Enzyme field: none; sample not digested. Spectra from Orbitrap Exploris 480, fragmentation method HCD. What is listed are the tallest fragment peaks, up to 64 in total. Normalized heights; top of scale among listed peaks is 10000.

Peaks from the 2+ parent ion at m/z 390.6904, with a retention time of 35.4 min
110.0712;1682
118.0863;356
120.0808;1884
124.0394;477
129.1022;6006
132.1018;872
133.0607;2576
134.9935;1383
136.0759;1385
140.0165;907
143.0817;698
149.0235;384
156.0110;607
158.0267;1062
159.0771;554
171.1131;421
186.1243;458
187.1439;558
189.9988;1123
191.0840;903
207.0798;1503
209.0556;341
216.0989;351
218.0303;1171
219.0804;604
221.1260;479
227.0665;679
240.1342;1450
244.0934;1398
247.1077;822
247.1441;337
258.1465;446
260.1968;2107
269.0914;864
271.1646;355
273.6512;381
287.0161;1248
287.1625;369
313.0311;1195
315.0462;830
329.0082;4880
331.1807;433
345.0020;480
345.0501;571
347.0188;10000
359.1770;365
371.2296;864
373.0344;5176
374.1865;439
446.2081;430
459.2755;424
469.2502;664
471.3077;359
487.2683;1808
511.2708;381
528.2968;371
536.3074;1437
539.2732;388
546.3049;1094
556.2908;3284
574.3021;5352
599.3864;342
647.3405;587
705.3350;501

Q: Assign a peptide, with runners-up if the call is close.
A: KGMGLSMG [99%]

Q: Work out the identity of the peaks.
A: 574.3021 -> b_6; 556.2908 -> b_6-H2O; 487.2683 -> b_5; 207.0798 -> y_2; 546.3049 -> a_6; 705.3350 -> b_7; 186.1243 -> b_2; 374.1865 -> b_4; 446.2081 -> y_5-H2O; 459.2755 -> a_5

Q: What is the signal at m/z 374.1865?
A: At m/z 374.1865 the ion is b_4, which denotes the first 4 residues (KGMG), charge 1+.